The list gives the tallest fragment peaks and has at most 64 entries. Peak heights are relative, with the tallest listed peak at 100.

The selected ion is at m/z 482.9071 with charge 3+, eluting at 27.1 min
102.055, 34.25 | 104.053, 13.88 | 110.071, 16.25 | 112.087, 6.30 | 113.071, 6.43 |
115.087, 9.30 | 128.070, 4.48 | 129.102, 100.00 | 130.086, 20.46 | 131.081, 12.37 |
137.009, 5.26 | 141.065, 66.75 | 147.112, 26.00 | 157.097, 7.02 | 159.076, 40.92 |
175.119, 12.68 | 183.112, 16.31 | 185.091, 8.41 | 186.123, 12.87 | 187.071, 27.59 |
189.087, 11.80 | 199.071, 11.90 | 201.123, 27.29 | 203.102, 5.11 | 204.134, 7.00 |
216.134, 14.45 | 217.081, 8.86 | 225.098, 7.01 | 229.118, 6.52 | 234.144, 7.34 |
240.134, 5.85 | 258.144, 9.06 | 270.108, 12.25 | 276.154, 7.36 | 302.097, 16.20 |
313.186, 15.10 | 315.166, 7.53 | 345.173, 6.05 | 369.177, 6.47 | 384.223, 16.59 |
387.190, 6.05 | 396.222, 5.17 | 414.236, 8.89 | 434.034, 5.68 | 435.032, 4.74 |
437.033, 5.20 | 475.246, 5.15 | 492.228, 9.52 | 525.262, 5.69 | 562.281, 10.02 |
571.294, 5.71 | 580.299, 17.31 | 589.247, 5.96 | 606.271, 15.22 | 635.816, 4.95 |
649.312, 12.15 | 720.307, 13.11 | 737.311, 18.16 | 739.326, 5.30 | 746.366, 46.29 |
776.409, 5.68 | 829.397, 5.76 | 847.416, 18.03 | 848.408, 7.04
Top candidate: ASEPSKTPSSAQEK
Conf.: near certain, 99%
Molecular formula: C59H99N17O25
Precursor mass error: -0.2 ppm
Share of listed intensity explained: 54%
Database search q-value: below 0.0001
Precursor neutral mass: 1445.699 Da
Assignments: imm. E = 102.055 | y_1-H2O = 129.102 | y_1-NH3 = 130.086 | a_2 = 131.081 | b_2-H2O = 141.065 | y_1 = 147.112 | b_2 = 159.076 | y_2-H2O = 258.144 | b_3-H2O = 270.108 | y_2 = 276.154 | int. PSK = 313.186 | y_3-NH3 = 387.190 | int. PSKT = 414.236 | y_4 = 475.246 | y_5 = 562.281 | y_11-H2O++ = 571.294 | y_11++ = 580.299 | y_12-H2O++ = 635.816 | y_6 = 649.312 | y_7 = 746.366 | y_8-H2O = 829.397 | y_8 = 847.416

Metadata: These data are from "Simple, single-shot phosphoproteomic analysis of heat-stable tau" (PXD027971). The study covers Macaca mulatta and Rattus norvegicus. Heat-stable (boiled, high salt, beta-mercaptoethanol) brain lysate; DTT or TCEP reduction, iodoacetamide alkylation, trypsin digestion, C18 desalting; total or TiO2-enriched phosphopeptides; nanoAcquity C18 140 min gradient, Q Exactive Plus, top-20 DDA HCD. The sample: material: dorsolateral prefrontal cortex; time: 28.6 years of age; age group: aged; extract: heat-stable fraction, total lysate (unenriched). Peptides were generated by digestion with trypsin.